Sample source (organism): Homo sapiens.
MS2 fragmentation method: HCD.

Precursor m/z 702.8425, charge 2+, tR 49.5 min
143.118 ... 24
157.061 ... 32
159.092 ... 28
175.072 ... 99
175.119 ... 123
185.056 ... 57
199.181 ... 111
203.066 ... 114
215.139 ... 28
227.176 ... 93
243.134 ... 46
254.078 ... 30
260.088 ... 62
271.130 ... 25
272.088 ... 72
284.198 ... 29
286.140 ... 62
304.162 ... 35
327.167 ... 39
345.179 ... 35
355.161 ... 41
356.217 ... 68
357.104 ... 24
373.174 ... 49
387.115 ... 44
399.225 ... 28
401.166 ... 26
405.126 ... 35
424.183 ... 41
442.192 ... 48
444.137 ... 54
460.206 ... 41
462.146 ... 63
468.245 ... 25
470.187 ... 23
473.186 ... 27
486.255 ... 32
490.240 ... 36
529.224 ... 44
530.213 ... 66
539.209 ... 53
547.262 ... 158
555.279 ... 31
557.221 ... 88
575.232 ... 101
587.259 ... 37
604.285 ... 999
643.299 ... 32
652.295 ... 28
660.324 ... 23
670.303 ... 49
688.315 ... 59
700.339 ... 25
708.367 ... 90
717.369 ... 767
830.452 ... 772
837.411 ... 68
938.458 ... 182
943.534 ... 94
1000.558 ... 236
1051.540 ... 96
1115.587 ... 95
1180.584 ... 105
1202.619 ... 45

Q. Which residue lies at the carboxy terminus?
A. Arginine (R).

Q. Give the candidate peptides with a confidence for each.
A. DSSDGLLLGGWER
Estimated confidence: 99%
Lower-ranked matches: -

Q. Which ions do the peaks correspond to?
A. y1 175.119 | y2 304.162 | y3 490.240 | y4 547.262 | y5 604.285 | y6 717.369 | y7 830.452 | y8 943.534 | y9 1000.558 | y10 1115.587 | y11 1202.619 | b2 203.066 | b4 405.126 | b5 462.146 | b6 575.232 | b7 688.315 | y5-NH3 587.259 | y6-NH3 700.339 | b2-H2O 185.056 | b3-H2O 272.088 | b4-H2O 387.115 | b5-H2O 444.137 | b6-H2O 557.221 | b7-H2O 670.303 | a2 175.072 | a7 660.324 | LL-CO internal 199.181 | LL internal 227.176 | SDG internal 260.088 | GLL internal 284.198 | DGL internal 286.140 | SDGL internal 373.174 | DGLL internal 399.225 | immonium W 159.092

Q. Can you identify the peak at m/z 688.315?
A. Ion: b7. m/z: 688.315. Corresponds to the first 7 residues (DSSDGLL), charge 1+.

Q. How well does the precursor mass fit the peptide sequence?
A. Taking 702.8413 as the calculated m/z, the error equals +1.7 ppm.

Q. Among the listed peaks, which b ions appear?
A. b2, b4, b5, b6 and b7.

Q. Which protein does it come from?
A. Regulator of G-protein signaling 3 (RGS3, P49796), residues 429 to 441.